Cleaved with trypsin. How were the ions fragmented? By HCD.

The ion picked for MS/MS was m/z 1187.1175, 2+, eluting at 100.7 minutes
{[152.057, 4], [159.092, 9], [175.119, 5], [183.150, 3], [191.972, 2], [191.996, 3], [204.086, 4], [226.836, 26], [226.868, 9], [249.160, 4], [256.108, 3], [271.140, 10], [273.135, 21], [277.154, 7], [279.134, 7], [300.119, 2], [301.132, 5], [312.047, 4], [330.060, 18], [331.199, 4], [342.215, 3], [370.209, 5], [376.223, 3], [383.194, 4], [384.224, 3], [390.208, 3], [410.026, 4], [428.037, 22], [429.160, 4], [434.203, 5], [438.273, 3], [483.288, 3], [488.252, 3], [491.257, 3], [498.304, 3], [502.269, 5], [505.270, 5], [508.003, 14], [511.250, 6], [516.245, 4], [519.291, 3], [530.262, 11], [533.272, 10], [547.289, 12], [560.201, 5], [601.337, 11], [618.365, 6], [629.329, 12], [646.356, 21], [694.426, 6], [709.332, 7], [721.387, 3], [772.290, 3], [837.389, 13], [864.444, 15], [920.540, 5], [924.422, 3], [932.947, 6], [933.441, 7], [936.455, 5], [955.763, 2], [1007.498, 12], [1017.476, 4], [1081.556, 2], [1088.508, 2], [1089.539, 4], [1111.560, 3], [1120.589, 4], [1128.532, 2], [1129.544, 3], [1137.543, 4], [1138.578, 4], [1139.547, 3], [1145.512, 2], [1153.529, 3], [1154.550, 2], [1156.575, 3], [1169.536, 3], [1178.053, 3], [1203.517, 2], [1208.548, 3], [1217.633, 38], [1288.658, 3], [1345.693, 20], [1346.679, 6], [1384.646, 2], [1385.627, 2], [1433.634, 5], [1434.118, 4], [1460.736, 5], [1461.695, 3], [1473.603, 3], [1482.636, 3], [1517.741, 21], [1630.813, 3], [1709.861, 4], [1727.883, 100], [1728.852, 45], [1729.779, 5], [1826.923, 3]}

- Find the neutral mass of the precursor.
  Using (m/z − 1.00728) × 2, the mass is 2372.220 Da.

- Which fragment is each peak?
  175.12 y1, 390.21 y3, 491.26 y4, 709.33 y6, 837.39 y7, 936.46 y8, 1007.50 y9, 1120.59 y10, 1217.63 y11, 1288.66 y12, 1345.69 y13, 1460.74 y14, 1517.74 y15, 1630.81 y16, 1727.88 y17, 864.44 y17²⁺, 1826.92 y18, 277.15 b2, 376.22 b3, 547.29 b5, 646.36 b6, 1709.86 y17-H2O, 530.26 b5-NH3, 629.33 b6-NH3, 1138.58 b12-H2O, 249.16 a2, 519.29 a5, 618.37 a6, 271.14 VGN internal, 370.21 VGNV internal, 383.19 PIGD internal, 434.20 YVGN internal, 511.25 PIGDGA internal

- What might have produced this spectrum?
  1) IYVGNVPIGDGAPIAVQSMTNTR: 0.99

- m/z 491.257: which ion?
  The peak at m/z 491.257 is the ion y4, which here means the last 4 residues (TNTR), charge 1+.